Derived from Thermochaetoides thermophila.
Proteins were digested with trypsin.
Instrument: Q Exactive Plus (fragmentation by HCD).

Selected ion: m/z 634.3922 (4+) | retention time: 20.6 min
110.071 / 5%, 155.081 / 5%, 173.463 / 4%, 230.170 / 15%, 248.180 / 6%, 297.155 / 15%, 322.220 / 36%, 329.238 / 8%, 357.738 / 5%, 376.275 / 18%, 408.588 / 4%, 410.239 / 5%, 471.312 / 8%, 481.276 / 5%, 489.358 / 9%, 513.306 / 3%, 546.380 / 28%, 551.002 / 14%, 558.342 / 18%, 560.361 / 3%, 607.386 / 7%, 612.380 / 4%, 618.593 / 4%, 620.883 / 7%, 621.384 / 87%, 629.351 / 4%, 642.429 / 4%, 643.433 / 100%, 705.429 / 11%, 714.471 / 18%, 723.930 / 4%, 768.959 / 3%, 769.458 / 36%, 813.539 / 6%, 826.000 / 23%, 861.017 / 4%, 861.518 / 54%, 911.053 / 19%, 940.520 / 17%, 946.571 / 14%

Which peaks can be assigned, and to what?
376.275: y1 +K(+229.16) | 489.358: y2 +L | 546.380: y3 +G | 643.433: y4 +P | 322.220: y4^2+ | 714.471: y5 +A | 357.738: y5^2+ | 813.539: y6 +V | 471.312: b3 +(+229.16)-AAV | 558.342: b4 +S | 621.384: b8^2+ | 705.429: b10^2+ +PA | 769.458: b11^2+ +Q | 826.000: b12^2+ +L | 861.518: b13^2+ +A | 911.053: b14^2+ +V | 946.571: b15^2+ +A | 612.380: b8-H2O^2+ | 155.081: internal PG | 297.155: internal PAQ | 410.239: internal PAQL | 481.276: internal PAQLA | 230.170: tag ion

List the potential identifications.
(+229.16)-AAVSPTQK(+229.16)PAQLAVAPGLK(+229.16)
Posterior probability: 99%

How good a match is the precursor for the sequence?
The calculated m/z comes out at 634.3964, for an error of -6.6 ppm.